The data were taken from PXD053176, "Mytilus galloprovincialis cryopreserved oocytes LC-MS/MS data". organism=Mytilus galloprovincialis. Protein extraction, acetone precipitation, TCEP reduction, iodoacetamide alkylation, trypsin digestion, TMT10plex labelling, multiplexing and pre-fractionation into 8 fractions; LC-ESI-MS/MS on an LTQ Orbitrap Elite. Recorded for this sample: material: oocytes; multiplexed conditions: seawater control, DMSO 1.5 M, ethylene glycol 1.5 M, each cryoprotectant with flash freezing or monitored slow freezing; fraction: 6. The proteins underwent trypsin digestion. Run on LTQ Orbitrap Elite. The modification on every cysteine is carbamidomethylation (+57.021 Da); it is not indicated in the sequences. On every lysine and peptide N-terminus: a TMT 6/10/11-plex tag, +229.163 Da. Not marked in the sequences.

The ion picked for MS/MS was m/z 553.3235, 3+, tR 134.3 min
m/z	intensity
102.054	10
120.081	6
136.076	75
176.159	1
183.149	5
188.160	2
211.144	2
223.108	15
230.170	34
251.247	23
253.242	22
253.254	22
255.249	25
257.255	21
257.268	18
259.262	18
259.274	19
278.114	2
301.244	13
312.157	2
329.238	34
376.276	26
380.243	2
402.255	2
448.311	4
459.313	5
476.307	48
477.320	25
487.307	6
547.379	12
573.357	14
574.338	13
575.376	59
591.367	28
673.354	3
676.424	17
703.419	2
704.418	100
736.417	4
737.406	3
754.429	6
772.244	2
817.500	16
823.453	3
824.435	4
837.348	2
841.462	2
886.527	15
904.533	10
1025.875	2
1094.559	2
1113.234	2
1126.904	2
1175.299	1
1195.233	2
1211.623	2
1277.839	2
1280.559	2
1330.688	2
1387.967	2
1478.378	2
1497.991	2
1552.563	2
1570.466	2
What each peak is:
376.276  y1
477.320  y2
591.367  y3
754.429  y4
841.462  y5
329.238  b1
476.307  b2
575.376  b3
704.418  b4
817.500  b5
904.533  b6
459.313  y2-H2O
573.357  y3-H2O
574.338  y3-NH3
736.417  y4-H2O
737.406  y4-NH3
823.453  y5-H2O
824.435  y5-NH3
886.527  b6-H2O
301.244  a1
448.311  a2
547.379  a3
676.424  a4
278.114  internal YN
102.054  Imm-E
120.081  Imm-F
136.076  Imm-Y
230.170  cleaved tag
Candidate: VFVELSYNTK 99%
Mods: only the fixed ones
Precursor error: -0.4 ppm
Explained intensity: 71%
Precursor neutral mass: 1656.949 Da